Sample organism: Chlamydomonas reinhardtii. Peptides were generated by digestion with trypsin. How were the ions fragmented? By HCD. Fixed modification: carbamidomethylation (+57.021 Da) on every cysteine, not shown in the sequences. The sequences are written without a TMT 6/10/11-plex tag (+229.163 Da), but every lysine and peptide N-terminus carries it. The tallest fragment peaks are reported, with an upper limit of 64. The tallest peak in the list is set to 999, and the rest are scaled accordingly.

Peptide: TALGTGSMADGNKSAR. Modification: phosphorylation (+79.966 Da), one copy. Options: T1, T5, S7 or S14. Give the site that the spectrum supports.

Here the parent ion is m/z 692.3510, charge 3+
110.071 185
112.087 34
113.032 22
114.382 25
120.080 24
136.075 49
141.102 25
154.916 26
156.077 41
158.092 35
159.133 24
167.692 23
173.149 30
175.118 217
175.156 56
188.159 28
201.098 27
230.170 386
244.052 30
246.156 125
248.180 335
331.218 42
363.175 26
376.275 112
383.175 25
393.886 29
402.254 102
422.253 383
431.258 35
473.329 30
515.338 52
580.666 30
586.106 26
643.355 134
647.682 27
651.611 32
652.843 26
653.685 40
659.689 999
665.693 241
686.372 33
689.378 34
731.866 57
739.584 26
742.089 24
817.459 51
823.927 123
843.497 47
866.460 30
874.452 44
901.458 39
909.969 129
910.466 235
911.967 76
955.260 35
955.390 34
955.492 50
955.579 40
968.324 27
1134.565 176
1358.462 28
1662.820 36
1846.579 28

The modification must be on S14, not on S7, to fit b7 at 817.459 and b10 at 1134.565. Evidence: b7 at 817.459 and b10 at 1134.565. Fits S14. Does not fit T5. S14 accounts for b2 at 402.254, b3 at 515.338 and b10 at 1134.565, which T1 cannot do. The modification resides on S14; written in full, TALGTGSMADGNKS[+79.9663]AR.

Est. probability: 98%
Peak labels: imm(R-NH3) at 112.087 | y1-NH3 at 158.092 | y1 at 175.118 | whole tag at 230.170 | y2 at 246.156 | b1 at 331.218 | b2 at 402.254 | y6-H3PO4++ at 422.253 | b3 at 515.338 | precursor-H3PO4+++ at 659.689 | y13-H3PO4++ at 731.866 | b7 at 817.459 | y15-H3PO4++ at 823.927 | y6-H3PO4 at 843.497 | b10 at 1134.565